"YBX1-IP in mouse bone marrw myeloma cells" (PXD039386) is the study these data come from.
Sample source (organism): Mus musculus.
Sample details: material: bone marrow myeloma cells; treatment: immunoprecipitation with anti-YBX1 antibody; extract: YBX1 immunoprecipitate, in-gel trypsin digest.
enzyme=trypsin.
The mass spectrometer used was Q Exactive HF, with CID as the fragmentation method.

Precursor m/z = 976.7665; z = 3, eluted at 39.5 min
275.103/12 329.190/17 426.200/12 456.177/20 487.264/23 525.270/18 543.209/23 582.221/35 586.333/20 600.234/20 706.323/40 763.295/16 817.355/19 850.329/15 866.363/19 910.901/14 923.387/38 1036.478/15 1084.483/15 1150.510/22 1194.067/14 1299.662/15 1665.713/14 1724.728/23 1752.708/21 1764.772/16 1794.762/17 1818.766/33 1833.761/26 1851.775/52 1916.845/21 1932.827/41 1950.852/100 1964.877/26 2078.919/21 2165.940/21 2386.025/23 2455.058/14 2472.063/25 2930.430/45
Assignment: [+42.0106]-SYYSGYSGGLGYGYGGFGGLGC[+57.0215]GC[+57.0215]NSIR
Confidence: 90%
Mass error: +17.0 ppm; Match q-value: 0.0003; Protein: Keratin-associated protein 16-3 (Krtap16-3, Q8C1I6); Residues: 2-29; Taxon: Mus musculus; Precursor neutral mass: 2927.278 Da; Order not fixed by the main ion series: S1-Y3, Y12-F17, G23-R28
Annotated peaks: 275.103 = b2-18 | 456.177 = b3 | 543.209 = b4 | 582.221 = b5-18 | 600.234 = b5 | 706.323 = y6 | 763.295 = b6 | 850.329 = b7 | 866.363 = y7 | 923.387 = y8 | 1036.478 = y9 | 1150.510 = y11 | 1794.762 = y17 | 1833.761 = y18-18 | 1851.775 = y18 | 1964.877 = y19 | 2078.919 = y21 | 2165.940 = y22 | 2386.025 = y24 | 2455.058 = y25-18